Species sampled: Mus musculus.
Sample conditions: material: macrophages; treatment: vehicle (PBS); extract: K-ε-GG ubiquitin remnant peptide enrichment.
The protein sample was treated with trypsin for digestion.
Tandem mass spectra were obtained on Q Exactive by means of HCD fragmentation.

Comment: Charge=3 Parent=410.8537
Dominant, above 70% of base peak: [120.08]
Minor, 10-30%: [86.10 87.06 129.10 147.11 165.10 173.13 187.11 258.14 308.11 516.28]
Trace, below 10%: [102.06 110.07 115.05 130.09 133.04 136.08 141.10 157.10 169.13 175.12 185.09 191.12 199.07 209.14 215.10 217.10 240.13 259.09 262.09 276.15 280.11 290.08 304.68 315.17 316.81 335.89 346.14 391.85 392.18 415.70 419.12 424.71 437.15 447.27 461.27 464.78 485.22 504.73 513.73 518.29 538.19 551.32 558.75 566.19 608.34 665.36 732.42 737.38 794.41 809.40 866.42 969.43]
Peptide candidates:
1. FC[+57.0215]EEFK[+114.0429]EK [almost certain]
Molecular formula: C54H79N13O18S | Calculated monoisotopic mass: 1229.5387 Da | Precursor mass error: +0.5 ppm | Explained intensity: 54% | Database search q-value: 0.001 | Neutral mass: 1229.539 Da
Peaks accounted for: 147.11 y1, 276.15 y2, 518.29 y3, 665.36 y4, 308.11 b2, 437.15 b3, 566.19 b4, 129.10 y1-H2O, 130.09 y1-NH3, 258.14 y2-H2O, 280.11 a2, 538.19 a4, 259.09 internal-EE, 262.09 internal-C[+57.0215]E-CO, 290.08 internal-C[+57.0215]E, 419.12 internal-C[+57.0215]EE, 102.06 imm(E), 120.08 imm(F), 133.04 imm(C(cam))